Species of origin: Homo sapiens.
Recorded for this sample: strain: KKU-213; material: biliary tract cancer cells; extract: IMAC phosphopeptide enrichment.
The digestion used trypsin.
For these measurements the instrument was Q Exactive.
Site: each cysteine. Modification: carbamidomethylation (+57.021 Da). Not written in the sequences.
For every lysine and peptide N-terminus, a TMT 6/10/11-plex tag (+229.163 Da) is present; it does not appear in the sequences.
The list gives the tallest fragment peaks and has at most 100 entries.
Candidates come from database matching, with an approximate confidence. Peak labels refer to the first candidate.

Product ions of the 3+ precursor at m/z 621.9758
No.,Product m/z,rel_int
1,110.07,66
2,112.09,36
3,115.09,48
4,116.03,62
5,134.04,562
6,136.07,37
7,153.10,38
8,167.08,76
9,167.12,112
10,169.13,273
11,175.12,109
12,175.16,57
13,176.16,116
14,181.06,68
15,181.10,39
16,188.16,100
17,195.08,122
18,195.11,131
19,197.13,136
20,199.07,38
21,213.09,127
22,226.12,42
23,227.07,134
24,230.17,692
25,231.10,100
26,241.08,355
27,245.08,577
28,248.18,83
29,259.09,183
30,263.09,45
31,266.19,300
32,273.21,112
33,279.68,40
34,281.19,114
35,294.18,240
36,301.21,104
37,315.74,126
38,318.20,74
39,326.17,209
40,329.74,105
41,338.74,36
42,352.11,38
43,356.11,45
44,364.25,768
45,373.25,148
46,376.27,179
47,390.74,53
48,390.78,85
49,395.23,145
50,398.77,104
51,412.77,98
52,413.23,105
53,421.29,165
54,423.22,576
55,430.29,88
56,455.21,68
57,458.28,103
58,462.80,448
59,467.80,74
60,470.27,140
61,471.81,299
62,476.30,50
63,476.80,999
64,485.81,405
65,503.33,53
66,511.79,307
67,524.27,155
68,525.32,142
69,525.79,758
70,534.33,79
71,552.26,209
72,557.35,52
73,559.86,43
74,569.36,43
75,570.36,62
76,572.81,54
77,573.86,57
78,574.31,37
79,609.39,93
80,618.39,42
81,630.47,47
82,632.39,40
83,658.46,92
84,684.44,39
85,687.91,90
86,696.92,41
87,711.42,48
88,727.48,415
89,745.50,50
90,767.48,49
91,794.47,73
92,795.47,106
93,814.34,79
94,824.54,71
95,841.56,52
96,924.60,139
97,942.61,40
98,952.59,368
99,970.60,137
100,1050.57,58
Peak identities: y1 134.04, y2 263.09, y7 814.34, b1 301.21, b2 658.46, b2^2 329.74, b3^2 413.23, b5 1050.57, b5^2 525.79, b6^2 574.31, y1-18 116.03, y2-18 245.08, b3-98 727.48, b3-98^2 364.25, b4-98 824.54, b4-98^2 412.77, b5-98 952.59, b5-98^2 476.80, b6-98^2 525.32, b7-98^2 573.86, b9-98^2 687.91, a1 273.21, a2 630.47, internal-PPV 294.18, internal-PVE 326.17, internal-PPVE 423.22, internal-PVEE 455.21, internal-PPVEE 552.26, cleaved tag 230.17
Likeliest peptide: AKS[Phospho]PQPPVEEED (confident, 99%)
Modifications: phosphorylation on S3
Theoretical neutral mass: 1862.9069 Da
Error: -0.7 ppm
Intensity explained: 50%
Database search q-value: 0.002
Protein's organism: Homo sapiens
Neutral mass: 1862.906 Da
Order not fixed by the main ion series: P4-Q5, P7-E10